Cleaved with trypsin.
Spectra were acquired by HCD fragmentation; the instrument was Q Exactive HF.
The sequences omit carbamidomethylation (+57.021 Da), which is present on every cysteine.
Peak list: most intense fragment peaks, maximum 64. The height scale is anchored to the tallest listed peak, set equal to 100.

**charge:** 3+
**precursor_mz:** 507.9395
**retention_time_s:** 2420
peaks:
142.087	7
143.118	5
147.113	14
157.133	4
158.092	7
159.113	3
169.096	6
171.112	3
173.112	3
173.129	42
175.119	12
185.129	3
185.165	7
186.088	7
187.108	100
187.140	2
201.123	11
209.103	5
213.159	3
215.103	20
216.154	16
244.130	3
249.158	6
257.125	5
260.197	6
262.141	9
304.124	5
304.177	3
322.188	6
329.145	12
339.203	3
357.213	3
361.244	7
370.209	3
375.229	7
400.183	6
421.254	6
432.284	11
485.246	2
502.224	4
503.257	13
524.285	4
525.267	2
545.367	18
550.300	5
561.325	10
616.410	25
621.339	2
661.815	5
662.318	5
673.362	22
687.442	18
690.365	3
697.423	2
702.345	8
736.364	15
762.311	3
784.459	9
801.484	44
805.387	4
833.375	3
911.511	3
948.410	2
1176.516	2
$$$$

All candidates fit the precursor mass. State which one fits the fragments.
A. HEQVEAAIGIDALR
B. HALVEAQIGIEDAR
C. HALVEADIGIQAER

The answer is C.

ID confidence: high
Ion assignments:
y1-17 158.092
y1 175.119
b2 209.103
b3-18 304.177
b3 322.188
b4 421.254
y4-18 485.246
y4 503.257
b5 550.300
b6 621.339
y6 673.362
b7 736.364